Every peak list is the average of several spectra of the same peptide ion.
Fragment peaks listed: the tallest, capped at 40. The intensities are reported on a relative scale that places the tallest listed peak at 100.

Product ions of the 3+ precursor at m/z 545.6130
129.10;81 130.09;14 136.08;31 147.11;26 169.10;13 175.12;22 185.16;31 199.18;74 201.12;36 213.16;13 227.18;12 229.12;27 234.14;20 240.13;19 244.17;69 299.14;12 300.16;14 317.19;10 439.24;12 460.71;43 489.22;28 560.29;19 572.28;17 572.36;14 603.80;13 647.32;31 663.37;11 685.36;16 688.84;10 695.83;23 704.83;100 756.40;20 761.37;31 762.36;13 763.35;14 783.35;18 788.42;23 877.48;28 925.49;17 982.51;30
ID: LIDSSHGHSEGVLQR [very strong]
Formula: C68H111N23O24
Theoretical neutral mass: 1633.8172 Da
Bond coverage: 9 of 14
Protein: Inosine-5'-monophosphate dehydrogenase (guaB, P0ADG7)
Order not fixed by the main ion series: S9-Q14
Peak assignments:
129.10;81[n/a] 130.09;14[n/a] 136.08;31[n/a] 147.11;26[n/a] 169.10;13[n/a] 175.12;22[y1] 185.16;31[n/a] 199.18;74[a2] 201.12;36[n/a] 213.16;13[n/a] 227.18;12[b2] 229.12;27[n/a] 234.14;20[n/a] 240.13;19[n/a] 244.17;69[n/a] 299.14;12[n/a] 300.16;14[n/a] 317.19;10[n/a] 439.24;12[n/a] 460.71;43[n/a] 489.22;28[n/a] 560.29;19[y10^2] 572.28;17[n/a] 572.36;14[n/a] 603.80;13[y11^2] 647.32;31[y12^2] 663.37;11[n/a] 685.36;16[n/a] 688.84;10[n/a] 695.83;23[y13-H2O^2] 704.83;100[y13^2] 756.40;20[n/a] 761.37;31[y14^2] 762.36;13[n/a] 763.35;14[n/a] 783.35;18[n/a] 788.42;23[y7] 877.48;28[n/a] 925.49;17[y8] 982.51;30[y9]

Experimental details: Taxonomy: Escherichia coli. The method of fragmentation was HCD.